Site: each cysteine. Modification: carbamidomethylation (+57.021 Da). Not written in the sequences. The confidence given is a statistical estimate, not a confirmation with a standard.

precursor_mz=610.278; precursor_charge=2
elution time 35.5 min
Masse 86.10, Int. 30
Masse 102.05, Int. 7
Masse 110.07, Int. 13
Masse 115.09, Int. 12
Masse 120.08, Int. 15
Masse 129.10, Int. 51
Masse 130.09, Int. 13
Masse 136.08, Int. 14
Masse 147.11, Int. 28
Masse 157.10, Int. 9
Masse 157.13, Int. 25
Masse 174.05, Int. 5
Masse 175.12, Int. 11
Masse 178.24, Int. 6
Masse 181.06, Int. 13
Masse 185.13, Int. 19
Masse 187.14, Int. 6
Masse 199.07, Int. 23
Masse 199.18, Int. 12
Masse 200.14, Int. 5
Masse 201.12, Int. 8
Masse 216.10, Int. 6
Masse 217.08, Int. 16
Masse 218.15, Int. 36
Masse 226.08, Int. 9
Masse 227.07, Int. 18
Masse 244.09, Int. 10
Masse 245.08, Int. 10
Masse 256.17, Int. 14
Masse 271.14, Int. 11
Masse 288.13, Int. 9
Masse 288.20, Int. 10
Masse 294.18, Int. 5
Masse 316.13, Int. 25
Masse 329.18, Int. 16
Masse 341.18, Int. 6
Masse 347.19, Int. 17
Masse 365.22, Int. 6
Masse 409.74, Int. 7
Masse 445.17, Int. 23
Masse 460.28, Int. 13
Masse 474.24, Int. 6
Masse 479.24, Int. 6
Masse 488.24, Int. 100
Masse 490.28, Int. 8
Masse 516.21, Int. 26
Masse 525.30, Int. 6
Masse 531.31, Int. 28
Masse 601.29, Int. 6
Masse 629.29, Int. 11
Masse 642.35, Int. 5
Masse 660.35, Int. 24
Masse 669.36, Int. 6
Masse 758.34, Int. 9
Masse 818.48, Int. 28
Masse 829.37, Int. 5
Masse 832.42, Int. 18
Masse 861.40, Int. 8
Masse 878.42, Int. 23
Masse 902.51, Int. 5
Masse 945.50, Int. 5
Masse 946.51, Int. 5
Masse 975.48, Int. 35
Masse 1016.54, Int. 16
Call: EDPW[+31.9898]EAIEAK
Estimated confidence: 0.90
Mods: dioxidation on W4
Elemental formula: C53H78N12O21
Backbone bonds with an ion: 8 of 9
Annotated peaks:
- 86.10: immonium L/I
- 102.05: a1
- 129.10: y1-H2O
- 130.09: y1-NH3
- 147.11: y1
- 157.13: int AI-CO
- 185.13: int AI
- 200.14: y2-H2O
- 201.12: y2-NH3
- 217.08: a2
- 218.15: y2
- 227.07: b2-H2O
- 245.08: b2
- 288.13: int PW[+31.9898]-CO
- 316.13: int PW[+31.9898]
- 329.18: y3-H2O
- 347.19: y3
- 445.17: int PW[+31.9898]E
- 460.28: y4
- 479.24: y8-H2O²⁺
- 488.24: y8²⁺
- 516.21: int PW[+31.9898]EA
- 531.31: y5
- 629.29: int PW[+31.9898]EAI
- 642.35: y6-H2O
- 660.35: y6
- 758.34: int PW[+31.9898]EAIE
- 861.40: y7-NH3
- 878.42: y7
- 975.48: y8

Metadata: The origin of the sample is Prevotella intermedia ATCC 25611 = DSM 20706. enzyme=trypsin. Measurements were performed with Orbitrap Fusion Lumos as the instrument.